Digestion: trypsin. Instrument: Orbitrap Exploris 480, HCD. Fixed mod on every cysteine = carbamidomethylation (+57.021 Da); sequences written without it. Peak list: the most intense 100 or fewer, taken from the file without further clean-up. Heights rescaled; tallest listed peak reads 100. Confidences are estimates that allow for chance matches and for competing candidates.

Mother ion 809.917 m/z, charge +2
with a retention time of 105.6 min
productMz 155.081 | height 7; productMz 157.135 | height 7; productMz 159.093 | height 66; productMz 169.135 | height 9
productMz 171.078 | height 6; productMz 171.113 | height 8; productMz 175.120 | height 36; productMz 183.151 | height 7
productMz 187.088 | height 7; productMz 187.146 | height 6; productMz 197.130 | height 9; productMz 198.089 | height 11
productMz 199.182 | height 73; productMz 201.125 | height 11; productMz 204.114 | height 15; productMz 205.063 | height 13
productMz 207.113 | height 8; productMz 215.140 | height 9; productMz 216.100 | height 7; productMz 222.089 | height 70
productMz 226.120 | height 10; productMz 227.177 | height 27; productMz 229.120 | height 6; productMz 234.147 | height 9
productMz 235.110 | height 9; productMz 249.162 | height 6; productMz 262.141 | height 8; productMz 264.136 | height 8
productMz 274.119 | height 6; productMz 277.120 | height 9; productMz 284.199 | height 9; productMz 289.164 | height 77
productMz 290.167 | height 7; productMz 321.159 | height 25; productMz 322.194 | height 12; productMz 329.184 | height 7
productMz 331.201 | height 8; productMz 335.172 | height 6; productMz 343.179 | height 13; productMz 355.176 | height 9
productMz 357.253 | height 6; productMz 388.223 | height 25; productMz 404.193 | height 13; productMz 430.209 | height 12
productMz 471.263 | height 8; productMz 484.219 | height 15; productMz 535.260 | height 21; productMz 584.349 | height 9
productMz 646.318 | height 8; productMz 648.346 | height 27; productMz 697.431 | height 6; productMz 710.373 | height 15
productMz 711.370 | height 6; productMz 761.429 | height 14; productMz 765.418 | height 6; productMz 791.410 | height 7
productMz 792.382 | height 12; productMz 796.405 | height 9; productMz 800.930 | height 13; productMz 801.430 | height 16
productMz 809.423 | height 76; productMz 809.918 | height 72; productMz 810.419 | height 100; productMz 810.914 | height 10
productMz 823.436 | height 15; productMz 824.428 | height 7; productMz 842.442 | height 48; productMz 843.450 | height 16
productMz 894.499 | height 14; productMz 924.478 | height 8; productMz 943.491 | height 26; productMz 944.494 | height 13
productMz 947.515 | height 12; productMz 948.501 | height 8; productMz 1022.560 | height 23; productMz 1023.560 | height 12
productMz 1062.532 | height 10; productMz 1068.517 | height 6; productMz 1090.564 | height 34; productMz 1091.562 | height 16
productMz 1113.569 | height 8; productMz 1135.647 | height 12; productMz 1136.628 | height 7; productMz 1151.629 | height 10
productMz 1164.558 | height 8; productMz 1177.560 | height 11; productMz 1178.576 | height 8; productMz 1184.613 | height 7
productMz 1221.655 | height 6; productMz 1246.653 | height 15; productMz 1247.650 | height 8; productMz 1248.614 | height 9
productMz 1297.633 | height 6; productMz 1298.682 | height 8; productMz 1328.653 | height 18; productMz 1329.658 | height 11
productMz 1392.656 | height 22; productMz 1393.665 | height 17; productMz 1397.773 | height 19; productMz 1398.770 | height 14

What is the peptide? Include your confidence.
LLGSADDWLLM[+15.9949]GPSK (prob. 99%)

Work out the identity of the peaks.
[(159.093, "W immonium"), (198.089, "GSA-H2O internal"), (199.182, "a2"), (216.100, "GSA internal"), (227.177, "b2"), (234.147, "y2"), (284.199, "b3"), (329.184, "LGSA internal"), (331.201, "y3"), (388.223, "y4"), (471.263, "y5-CH4SO"), (535.260, "y5"), (584.349, "y6-CH4SO"), (648.346, "y6"), (697.431, "y7-CH4SO"), (761.429, "y7"), (809.918, "p²⁺"), (810.419, "p²⁺ iso1"), (810.914, "p²⁺ iso2"), (947.515, "y8"), (1062.532, "y9"), (1113.569, "y10-CH4SO"), (1177.560, "y10"), (1184.613, "y11-CH4SO"), (1248.614, "y11"), (1328.653, "y13-CH4SO"), (1329.658, "y13-CH4SO iso1"), (1392.656, "y13"), (1393.665, "y13 iso1")]

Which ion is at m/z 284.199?
The peak at m/z 284.199 is the ion b3, which here means the first 3 residues (LLG), charge 1+.